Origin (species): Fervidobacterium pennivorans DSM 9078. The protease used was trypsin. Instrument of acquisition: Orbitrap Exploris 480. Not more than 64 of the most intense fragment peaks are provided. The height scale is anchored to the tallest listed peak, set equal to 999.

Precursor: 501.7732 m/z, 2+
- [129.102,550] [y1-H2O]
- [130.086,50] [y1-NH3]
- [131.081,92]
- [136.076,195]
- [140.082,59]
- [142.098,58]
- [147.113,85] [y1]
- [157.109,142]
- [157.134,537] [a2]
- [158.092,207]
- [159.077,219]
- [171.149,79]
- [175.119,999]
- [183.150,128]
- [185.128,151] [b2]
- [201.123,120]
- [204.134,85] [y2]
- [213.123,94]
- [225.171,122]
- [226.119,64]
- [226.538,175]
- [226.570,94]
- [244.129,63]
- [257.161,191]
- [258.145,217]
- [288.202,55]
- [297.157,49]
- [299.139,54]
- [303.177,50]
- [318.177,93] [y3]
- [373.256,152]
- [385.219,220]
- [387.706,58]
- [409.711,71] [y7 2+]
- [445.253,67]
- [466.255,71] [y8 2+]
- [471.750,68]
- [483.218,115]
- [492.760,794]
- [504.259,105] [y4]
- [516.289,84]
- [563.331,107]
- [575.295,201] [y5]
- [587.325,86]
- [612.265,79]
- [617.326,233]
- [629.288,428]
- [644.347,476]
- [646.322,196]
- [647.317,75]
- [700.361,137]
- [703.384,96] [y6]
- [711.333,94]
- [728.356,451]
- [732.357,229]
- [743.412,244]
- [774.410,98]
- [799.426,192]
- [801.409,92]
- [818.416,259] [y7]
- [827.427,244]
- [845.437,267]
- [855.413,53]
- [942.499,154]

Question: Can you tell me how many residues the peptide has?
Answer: It has 9 residues.

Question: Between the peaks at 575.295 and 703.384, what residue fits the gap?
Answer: Measured gap 128.089 versus residue mass 128.095: a match to lysine (K).

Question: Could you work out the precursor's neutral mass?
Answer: Subtract 1.00728 from the m/z and multiply the result by 2: 1001.532 Da.

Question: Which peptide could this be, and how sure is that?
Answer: ALDKAWNGK, secure
Likely interfering peptide: RIDDEVVR/2 at m/z 501.27, with y1 175.119, y3 373.256, b3 385.219, y5 617.326, b5 629.288, b6 728.356, y6 732.357, b7 827.427, y7 845.437